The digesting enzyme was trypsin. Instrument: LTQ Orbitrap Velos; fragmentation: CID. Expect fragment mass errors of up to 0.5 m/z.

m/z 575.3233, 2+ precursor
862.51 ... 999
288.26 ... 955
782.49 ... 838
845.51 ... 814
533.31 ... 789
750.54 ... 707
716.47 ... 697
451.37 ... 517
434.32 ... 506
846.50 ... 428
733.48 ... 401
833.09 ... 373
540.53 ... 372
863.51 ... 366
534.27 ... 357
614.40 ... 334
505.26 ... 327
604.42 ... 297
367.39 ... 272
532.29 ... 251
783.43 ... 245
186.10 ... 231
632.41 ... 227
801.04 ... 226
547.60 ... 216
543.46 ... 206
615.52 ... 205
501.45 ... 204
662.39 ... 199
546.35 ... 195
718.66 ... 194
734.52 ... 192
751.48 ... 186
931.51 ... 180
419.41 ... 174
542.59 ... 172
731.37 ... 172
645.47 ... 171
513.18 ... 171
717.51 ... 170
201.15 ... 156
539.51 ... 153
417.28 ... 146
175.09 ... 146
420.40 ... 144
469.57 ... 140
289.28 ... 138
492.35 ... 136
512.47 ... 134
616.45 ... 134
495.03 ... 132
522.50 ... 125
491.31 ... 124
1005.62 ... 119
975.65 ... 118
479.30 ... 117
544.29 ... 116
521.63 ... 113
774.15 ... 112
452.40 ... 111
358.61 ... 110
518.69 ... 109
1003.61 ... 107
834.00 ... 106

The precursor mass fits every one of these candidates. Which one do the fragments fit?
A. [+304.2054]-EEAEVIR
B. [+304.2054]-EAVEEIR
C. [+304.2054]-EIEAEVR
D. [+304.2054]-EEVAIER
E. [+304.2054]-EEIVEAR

Answer: B
The b and y ions that match come to 7 for A, 13 for B, 6 for C, 9 for D and 5 for E.

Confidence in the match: high
Fragment matches: [(862.51, "b5"), (288.26, "y2"), (716.47, "y6"), (434.32, "b1"), (733.48, "b4"), (863.51, "b5 iso1"), (505.26, "b2"), (604.42, "b3"), (546.35, "y4"), (734.52, "b4 iso1"), (645.47, "y5"), (717.51, "y6 iso1"), (417.28, "y3"), (175.09, "y1"), (975.65, "b6")]